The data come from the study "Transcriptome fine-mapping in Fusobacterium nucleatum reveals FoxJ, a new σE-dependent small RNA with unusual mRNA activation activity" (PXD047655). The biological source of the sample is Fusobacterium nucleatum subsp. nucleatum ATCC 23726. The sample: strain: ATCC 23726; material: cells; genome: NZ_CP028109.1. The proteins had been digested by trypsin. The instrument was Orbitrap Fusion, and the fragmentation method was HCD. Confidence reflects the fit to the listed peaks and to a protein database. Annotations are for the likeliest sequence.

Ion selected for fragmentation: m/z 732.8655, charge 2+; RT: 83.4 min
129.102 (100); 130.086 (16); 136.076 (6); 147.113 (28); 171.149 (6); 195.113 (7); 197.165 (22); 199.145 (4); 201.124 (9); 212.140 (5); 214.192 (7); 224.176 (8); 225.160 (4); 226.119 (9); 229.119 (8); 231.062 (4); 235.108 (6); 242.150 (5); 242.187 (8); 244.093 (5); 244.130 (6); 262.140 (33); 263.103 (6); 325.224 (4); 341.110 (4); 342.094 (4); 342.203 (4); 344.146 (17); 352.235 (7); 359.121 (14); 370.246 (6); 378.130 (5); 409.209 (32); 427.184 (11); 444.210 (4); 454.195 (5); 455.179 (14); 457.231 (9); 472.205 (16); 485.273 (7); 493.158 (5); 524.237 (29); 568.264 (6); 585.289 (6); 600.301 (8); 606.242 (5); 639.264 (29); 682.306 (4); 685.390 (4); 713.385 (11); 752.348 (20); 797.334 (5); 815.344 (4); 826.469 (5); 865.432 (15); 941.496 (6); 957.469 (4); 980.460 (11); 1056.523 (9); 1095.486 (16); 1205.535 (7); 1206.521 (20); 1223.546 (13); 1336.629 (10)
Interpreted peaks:
129.102,y_1-H2O
262.140,y_2
409.209,y_3
524.237,y_4
639.264,y_5
147.113,y_1
1206.521,y_10-NH3
752.348,y_6
344.146,int(DDL)
472.205,int(IQDD)
1095.486,y_9
130.086,y_1-NH3
865.432,y_7
359.121,int(QDD)
1223.546,y_10
980.460,y_8
713.385,b_6
1336.629,y_11
1056.523,b_9
457.231,int(DDLL)
201.124,int(DL-CO)
242.187,b_2
600.301,b_5
224.176,b_2-H2O
229.119,int(DL)
352.235,b_3-H2O
485.273,b_4
1205.535,y_10-H2O
214.192,a_2
941.496,b_8
370.246,b_3
244.130,y_2-H2O
263.103,int(DF)
235.108,int(DF-CO)
242.150,int(IQ)
244.093,int(QD)
378.130,int(DDF)
826.469,b_7
493.158,int(DDFD)
231.062,int(DD)
225.160,b_2-NH3
342.203,int(DLL)
685.390,a_6
Top hit: KIQDDLLDDFDK
Confidence: 0.99
Error: +1.4 ppm | Bonds covered: 11 of 11 | Source protein: Transcriptional regulator, Rrf2 family (HMPREF0397_1568, D5RED3) | Location: 114-125